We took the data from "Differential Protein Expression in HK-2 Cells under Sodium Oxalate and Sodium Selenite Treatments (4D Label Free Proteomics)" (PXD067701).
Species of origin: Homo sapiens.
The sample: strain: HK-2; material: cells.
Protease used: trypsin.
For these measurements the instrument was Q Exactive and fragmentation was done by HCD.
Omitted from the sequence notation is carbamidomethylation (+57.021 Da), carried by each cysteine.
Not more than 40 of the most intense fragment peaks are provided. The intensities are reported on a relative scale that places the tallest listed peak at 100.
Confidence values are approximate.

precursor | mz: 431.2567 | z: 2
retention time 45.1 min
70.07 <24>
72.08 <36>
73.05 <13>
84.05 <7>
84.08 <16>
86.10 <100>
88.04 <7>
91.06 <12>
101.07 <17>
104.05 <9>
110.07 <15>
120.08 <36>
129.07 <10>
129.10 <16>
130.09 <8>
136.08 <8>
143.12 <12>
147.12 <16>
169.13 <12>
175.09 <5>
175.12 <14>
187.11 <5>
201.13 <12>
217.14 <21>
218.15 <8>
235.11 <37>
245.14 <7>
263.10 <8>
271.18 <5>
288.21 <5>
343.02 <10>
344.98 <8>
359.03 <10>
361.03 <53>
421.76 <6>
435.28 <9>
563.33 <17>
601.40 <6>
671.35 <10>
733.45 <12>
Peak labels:
86.10,immonium L/I
120.08,immonium F
563.33,y4
101.07,a1
175.12,y1
733.45,y6
435.28,y3
84.05,immonium Q-NH3
271.18,a3
288.21,y2
Top candidate: QIGQFLR
Assignment confidence: good
Theoretical neutral mass: 860.4868 Da; Explained intensity: 35%; Cleavages seen: 5 of 6